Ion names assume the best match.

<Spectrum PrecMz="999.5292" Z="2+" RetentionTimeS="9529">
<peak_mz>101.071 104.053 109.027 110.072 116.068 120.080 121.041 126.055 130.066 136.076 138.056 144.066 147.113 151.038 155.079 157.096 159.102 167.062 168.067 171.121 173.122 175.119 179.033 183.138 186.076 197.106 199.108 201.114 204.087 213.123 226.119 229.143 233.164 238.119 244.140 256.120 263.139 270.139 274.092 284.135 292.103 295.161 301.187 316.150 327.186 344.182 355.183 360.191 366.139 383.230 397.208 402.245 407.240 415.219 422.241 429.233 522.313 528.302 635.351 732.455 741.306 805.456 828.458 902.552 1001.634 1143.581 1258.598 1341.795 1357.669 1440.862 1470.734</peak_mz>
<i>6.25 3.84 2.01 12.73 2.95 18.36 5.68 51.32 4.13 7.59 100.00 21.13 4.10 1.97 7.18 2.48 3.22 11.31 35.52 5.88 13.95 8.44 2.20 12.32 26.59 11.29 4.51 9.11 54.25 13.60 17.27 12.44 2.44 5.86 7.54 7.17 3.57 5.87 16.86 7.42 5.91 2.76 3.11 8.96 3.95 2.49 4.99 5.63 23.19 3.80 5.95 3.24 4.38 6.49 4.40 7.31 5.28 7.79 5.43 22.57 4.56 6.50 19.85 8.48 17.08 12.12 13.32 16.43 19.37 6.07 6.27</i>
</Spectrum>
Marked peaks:
| m/z | ion |
|---|---|
| 175.12 | y1 |
| 397.21 | b4-H2O |
| 402.25 | y3 |
| 415.22 | b4 |
| 528.30 | b5 |
| 828.46 | y7 |
| 1143.58 | y9 |
| 1258.60 | y10 |
| 1357.67 | y11 |
| 1470.73 | y12 |
ID: VISDLIVDWEPSIENLR
Certainty: 90%
Alternatives: none found
Modifications: none; Formula: C90H144N22O29; Monoisotopic mass: 1997.0470 Da; Precursor mass error: -1.6 ppm; Bond coverage: 8 of 16; Neutral mass: 1997.044 Da; Order not shown by the fragments: V1-D4, W9-E10, P11-E14, N15-L16

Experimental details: In terms of species, the sample is from Campylobacter jejuni subsp. jejuni 81116. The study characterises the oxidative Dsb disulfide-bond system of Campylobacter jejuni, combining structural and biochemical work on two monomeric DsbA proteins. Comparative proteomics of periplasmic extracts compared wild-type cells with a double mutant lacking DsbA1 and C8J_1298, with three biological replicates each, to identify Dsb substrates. Periplasmic extracts (TSE osmotic shock), TCA precipitation, TCEP reduction, MMTS blocking, trypsin digestion, Oasis SPE; nanoAcquity UPLC BEH C18 (160 min ACN gradient) coupled to Q Exactive; pooled samples also measured in three m/z ranges. Experimental condition: strain: 81116; genome: CP000814; material: cells; extract: periplasmic proteins (osmotic shock, TCA precipitation); medium: BHI with 5% fetal bovine serum; time: 16-18 h; setting: microaerobic, 37 °C. Digest: trypsin. Analysis was carried out on Q Exactive.